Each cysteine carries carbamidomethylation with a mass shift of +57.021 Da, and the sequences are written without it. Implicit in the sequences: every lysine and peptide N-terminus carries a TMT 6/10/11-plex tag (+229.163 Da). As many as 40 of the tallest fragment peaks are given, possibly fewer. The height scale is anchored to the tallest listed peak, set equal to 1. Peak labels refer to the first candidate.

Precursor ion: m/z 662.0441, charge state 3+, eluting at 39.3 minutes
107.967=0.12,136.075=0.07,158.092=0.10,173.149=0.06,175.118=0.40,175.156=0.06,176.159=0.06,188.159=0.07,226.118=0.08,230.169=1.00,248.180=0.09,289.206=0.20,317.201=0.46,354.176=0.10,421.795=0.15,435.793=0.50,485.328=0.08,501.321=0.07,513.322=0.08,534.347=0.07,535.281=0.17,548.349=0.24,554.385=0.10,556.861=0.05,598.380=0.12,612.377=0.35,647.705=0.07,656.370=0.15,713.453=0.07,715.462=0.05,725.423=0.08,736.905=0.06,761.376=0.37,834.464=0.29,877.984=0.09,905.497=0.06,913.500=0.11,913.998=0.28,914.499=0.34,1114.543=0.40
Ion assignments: 175.118 = y1 +R, 535.281 = y5, 761.376 = y7 +PE, 1114.543 = y10 +PQQ, 834.464 = y13 2+ +PVK, 317.201 = b1 +S, 513.322 = b3 +PV, 435.793 = b4 2+ +K, 548.349 = b6 2+ +PQ, 612.377 = b7 2+ +Q, 725.423 = b9 2+ +PE, 158.092 = y1-NH3, 289.206 = a1, 485.328 = a3, 656.370 = prec-NH3 3+, 226.118 = internal PQ, 354.176 = internal PQQ, 554.385 = internal PVK, 230.169 = intact tag
Suggested sequence: SPVKPQQPESTTAR (very strong, 99%)
Mods: only the fixed ones | Molecular formula: C80[13C]8H148N22[15N]2O27 | Calculated mass: 1983.1155 Da | Mass error: -2.5 ppm | Backbone bonds with an ion: 7 of 13 | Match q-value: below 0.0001 | Neutral mass: 1983.110 Da | Residues the ladder does not order: P2-V3, P5-Q6, P8-E9, S10-A13

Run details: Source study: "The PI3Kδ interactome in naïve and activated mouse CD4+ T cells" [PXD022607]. The biological material was derived from Mus musculus. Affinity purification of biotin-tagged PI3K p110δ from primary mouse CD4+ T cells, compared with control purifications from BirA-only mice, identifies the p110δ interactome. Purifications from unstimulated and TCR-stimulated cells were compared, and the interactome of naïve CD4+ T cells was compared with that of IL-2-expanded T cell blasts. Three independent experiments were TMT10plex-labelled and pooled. Enzymatic digestion was performed using trypsin. Recorded with HCD fragmentation (instrument: Q Exactive Plus).